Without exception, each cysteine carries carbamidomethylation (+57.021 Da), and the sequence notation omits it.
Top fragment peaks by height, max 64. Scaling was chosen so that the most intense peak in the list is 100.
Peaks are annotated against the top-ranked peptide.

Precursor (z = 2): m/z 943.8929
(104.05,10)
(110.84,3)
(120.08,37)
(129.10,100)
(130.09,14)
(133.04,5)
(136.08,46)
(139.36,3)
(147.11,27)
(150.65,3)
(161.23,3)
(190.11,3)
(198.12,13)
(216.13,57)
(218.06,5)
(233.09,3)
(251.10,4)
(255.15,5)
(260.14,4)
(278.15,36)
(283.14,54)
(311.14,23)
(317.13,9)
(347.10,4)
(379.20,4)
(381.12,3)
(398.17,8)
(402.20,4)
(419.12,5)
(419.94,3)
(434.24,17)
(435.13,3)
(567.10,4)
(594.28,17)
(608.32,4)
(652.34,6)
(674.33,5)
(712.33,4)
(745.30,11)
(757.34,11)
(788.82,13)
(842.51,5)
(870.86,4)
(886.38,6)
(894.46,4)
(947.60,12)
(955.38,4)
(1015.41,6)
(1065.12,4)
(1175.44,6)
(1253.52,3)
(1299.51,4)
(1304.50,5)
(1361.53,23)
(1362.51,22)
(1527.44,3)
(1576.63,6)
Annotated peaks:
104.05 M immonium
120.08 F immonium
129.10 y1-H2O
130.09 y1-NH3
133.04 C(cam) immonium
136.08 Y immonium
147.11 y1
198.12 internal SK-H2O
216.13 internal SK
218.06 internal CG
233.09 internal YS-H2O
251.10 internal YS
260.14 y2-H2O
278.15 y2
283.14 a2
311.14 b2
317.13 internal CGV
347.10 internal GEC
379.20 internal YSK
381.12 internal YCG
398.17 b3
402.20 internal SKGE
419.12 internal ECE
434.24 y4
594.28 y5
712.33 b6
745.30 y12 2+
757.34 y6
788.82 y13 2+
886.38 y7
1015.41 y8
1175.44 y9
1304.50 y10
1361.53 y11
1576.63 y13
What it could be:
- FYSKGECEEYCGVMK, 0.99
Chemical formula: C81H119N19O27S3
Mass error: +1.5 ppm
Protein's organism: Salmo salar
Order not shown by the fragments: F1-Y2, G12-V13

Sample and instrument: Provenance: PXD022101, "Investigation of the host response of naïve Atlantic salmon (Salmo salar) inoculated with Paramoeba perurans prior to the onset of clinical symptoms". The sample was sourced from Salmo salar. Naive Atlantic salmon were challenged with the amoeba Paramoeba perurans, the cause of amoebic gill disease, and gill and serum were sampled from unchallenged controls and at 2, 3, 4, 7, 9, 11 and 14 days post-inoculation (four fish per timepoint). Label-free proteomics compared each timepoint with naive controls to characterise the early host immune response. This deposit holds serum runs only. The protease used was trypsin. Fragment spectra were generated by HCD and measured on Q Exactive.